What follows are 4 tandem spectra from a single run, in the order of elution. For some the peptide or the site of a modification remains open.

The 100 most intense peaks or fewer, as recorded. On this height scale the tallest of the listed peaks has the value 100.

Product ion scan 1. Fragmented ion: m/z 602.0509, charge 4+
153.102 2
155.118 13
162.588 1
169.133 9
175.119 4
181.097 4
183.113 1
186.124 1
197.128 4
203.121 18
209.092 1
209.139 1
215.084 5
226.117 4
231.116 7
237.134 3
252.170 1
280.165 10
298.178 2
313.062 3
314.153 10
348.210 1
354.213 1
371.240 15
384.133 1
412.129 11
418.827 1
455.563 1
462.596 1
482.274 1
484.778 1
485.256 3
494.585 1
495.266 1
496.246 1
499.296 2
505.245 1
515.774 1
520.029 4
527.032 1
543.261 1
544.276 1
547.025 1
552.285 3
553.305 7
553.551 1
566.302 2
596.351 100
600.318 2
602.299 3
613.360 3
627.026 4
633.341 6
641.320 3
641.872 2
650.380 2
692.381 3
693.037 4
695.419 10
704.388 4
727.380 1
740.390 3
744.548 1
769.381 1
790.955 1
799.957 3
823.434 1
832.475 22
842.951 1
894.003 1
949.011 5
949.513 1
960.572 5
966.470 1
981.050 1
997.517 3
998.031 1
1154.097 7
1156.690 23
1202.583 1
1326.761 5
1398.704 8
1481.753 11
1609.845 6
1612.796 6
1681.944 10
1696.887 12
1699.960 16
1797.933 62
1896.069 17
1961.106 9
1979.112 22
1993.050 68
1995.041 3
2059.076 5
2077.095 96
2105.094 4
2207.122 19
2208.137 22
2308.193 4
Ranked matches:
* VMT[Phospho]PVTSGKTS[Phospho]PVKHVPQPVR, 98%
Annotation:
int(PV-CO) 169.133
y1 175.119
y3++ 186.124
int(PV) 197.128
a2 203.121
int(HV-CO) 209.139
int(PQ) 226.117
b2 231.116
int(HV) 237.134
int(PVT-H2O) 280.165
int(PVT) 298.178
int(MT[Phospho]) 313.062
b3-H3PO4 314.153
y6++ 348.210
y3-NH3 354.213
y3 371.240
a3 384.133
b3 412.129
y4-NH3 482.274
y4 499.296
y15+++ 566.302
y5 596.351
y11-H3PO4++ 613.360
y6 695.419
y20+++ 769.381
y15-H3PO4++ 799.957
y7 832.475
y17++ 949.011
y17++ isotope 949.513
y8 960.572
y10 1156.690
y12-H3PO4 1326.761
y14 1609.845
b15-H3PO4 1612.796
y15 1696.887
y16-H3PO4 1699.960
y16 1797.933
y18-H3PO4 1896.069
y19-H3PO4 2077.095

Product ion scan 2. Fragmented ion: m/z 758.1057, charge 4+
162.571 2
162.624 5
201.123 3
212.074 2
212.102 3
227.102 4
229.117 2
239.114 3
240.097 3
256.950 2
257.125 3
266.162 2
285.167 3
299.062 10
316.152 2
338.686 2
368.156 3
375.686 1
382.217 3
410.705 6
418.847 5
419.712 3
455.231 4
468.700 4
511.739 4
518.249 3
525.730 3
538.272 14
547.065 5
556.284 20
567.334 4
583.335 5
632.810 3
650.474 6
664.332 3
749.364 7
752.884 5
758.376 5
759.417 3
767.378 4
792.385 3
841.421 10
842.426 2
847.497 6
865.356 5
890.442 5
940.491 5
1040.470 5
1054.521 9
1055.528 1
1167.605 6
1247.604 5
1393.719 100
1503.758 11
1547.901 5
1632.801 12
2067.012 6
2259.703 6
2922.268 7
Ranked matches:
* RQTST[Phospho]PNASDLEQQPEINVEEWLHK, 35%
* RQTS[Phospho]TPNASDLEQQPEINVEEWLHK, 35%
* RQT[Phospho]STPNASDLEQQPEINVEEWLHK, 20%
Annotation for the leading candidate:
int(DL-CO) 201.123
int(PN) 212.102
int(PE) 227.102
int(DL) 229.117
int(QQ) 257.125
y2-H2O 266.162
b2 285.167
int(SDL) 316.152
b8-H3PO4++ 419.712
b4-H2O 455.231
b8++ 468.700
b5-H3PO4 556.284
y4 583.335
b7-H3PO4 767.378
y6 841.421
y6 isotope 842.426
b7 865.356
y7 940.491
b10-H3PO4 1040.470
y9 1167.605
y11 1393.719
y12-H2O 1503.758
y13-NH3 1632.801

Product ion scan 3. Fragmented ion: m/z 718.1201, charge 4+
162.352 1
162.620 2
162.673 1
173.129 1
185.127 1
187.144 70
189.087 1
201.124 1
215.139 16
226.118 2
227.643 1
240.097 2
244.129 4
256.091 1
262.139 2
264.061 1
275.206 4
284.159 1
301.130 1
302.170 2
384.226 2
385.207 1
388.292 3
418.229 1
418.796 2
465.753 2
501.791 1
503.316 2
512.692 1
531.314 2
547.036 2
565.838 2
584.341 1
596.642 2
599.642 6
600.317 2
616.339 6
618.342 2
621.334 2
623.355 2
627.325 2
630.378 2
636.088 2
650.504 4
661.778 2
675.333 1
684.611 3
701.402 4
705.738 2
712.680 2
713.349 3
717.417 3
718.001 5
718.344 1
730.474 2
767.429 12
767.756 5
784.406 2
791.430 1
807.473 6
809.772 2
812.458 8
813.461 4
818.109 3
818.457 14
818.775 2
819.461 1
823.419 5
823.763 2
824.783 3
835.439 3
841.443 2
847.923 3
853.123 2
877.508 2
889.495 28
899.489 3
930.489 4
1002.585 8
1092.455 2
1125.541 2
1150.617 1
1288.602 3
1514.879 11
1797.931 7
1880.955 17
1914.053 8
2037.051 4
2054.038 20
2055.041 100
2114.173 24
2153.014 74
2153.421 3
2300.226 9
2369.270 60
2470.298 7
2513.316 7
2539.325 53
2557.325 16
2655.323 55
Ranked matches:
* TLST[Phospho]SGESLYHVLGVDKLATVDDIKK, 45%
* TLSTS[Phospho]GESLYHVLGVDKLATVDDIKK, 40%
* TLSTSGES[Phospho]LYHVLGVDKLATVDDIKK, 5%
* TLS[Phospho]TSGESLYHVLGVDKLATVDDIKK, 5%
Annotation for the leading candidate:
int(LS-CO) 173.129
int(LA) 185.127
a2 187.144
int(LS) 201.124
b2 215.139
int(DK) 244.129
y2 275.206
b3-H2O 284.159
int(YH) 301.130
b3 302.170
b4-H3PO4 385.207
y3 388.292
y9++ 501.791
y4 503.316
y10++ 565.838
y16+++ 584.341
y5 618.342
y11++ 623.355
y13++ 701.402
y21+++ 767.429
y21+++ isotope 767.756
y15++ 807.473
y7 818.457
y7 isotope 819.461
y8 889.495
y9 1002.585
y21++ 1150.617
y14 1514.879
y17 1914.053
b20-H3PO4 2055.041
y19 2114.173
b20 2153.014
y21 2300.226
y22-H2O 2369.270
y23-H3PO4 2470.298
y24-H3PO4 2557.325
y24 2655.323

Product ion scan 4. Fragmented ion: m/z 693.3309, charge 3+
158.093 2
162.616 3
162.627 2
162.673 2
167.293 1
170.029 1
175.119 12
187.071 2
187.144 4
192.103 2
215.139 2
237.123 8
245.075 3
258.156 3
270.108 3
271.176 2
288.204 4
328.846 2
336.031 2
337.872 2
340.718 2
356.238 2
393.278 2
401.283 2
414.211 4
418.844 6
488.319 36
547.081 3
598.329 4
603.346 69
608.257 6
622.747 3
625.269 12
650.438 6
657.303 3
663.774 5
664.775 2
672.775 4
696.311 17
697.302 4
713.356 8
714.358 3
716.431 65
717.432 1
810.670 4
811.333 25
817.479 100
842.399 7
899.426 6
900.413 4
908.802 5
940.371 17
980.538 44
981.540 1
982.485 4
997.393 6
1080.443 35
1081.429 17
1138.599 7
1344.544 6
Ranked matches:
* RTS[Phospho]SIADEGTYTLDSIIR, 55%
* RTSS[Phospho]IADEGTYTLDSIIR, 40%
Annotation for the leading candidate:
y1-NH3 158.093
y1 175.119
int(AD) 187.071
int(TL-CO) 187.144
int(TL) 215.139
int(DE) 245.075
b2 258.156
y2-NH3 271.176
y2 288.204
y3 401.283
b4-H3PO4 414.211
y4 488.319
b6-H3PO4 598.329
y5 603.346
b11-NH3++ 622.747
b5 625.269
b12-H2O++ 672.775
b6 696.311
b7-H3PO4 713.356
b7-H3PO4 isotope 714.358
y6 716.431
y6 isotope 717.432
b7 811.333
y7 817.479
b8-H3PO4 842.399
b9-H3PO4 899.426
b8 940.371
y8 980.538
y8 isotope 981.540
b9 997.393
b10-H2O 1080.443
b10-NH3 1081.429
y10 1138.599
b12-H2O 1344.544

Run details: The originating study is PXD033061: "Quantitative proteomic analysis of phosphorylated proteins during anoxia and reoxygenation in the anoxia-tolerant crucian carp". Taxon: Carassius carassius. Conditions of this sample: material: brain; extract: phosphopeptides (TiO2 enrichment). Enzyme: trypsin. The measurements were made on Q Exactive.